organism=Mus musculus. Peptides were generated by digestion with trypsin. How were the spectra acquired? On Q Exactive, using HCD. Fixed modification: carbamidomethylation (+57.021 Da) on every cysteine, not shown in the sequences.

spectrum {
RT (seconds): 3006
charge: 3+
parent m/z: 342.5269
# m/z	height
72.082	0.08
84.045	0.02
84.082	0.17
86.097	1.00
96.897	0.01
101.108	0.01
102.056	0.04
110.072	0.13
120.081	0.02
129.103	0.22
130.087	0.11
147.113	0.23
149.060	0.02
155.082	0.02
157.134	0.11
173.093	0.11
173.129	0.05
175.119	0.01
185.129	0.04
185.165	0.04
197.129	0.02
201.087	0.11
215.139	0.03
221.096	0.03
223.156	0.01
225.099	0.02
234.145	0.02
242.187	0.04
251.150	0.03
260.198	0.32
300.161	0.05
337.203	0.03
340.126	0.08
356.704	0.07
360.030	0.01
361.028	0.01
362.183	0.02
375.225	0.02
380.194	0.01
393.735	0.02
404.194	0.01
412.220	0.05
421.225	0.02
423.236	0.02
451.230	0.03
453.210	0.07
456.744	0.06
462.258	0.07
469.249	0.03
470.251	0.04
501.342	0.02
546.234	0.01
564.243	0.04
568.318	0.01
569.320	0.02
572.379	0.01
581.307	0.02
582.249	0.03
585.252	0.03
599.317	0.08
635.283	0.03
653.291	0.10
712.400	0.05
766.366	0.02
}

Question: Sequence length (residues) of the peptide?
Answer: Its length is 9 residues.

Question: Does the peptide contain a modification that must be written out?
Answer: No, nothing to report.

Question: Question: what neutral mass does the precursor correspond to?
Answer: First m/z − 1.00728, then × 3: 1024.559 Da.

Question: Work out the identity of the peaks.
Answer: 84.045: immonium E-H2O | 84.082: immonium K-NH3 | 86.097: immonium L/I | 101.108: immonium K | 102.056: immonium E | 110.072: immonium H | 129.103: y1-H2O | 130.087: y1-NH3 | 147.113: y1 | 157.134: a2 | 173.093: internal-AE-CO | 185.129: b2 | 201.087: internal-AE | 223.156: internal-LH-CO | 225.099: internal-HS | 242.187: y2-H2O | 251.150: internal-LH | 260.198: y2 | 300.161: y5 2+ | 340.126: internal-HSD | 356.704: y6 2+ | 362.183: internal-ELH-H2O | 375.225: y3 | 380.194: internal-ELH | 412.220: y7-H2O 2+ | 421.225: y7 2+ | 451.230: internal-AELH | 453.210: internal-LHSD | 456.744: y8 2+ | 462.258: y4 | 581.307: y5-H2O | 599.317: y5 | 712.400: y6

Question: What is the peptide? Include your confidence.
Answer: LAELHSDLK
Chance of being right: 99%

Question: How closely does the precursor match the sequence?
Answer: m/z calculated: 342.5257. Resulting error: +3.5 ppm.

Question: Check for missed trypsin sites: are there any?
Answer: No site was missed.

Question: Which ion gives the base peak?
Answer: The signal at m/z 86.097 corresponds to immonium L/I, namely the immonium ion of leucine or isoleucine.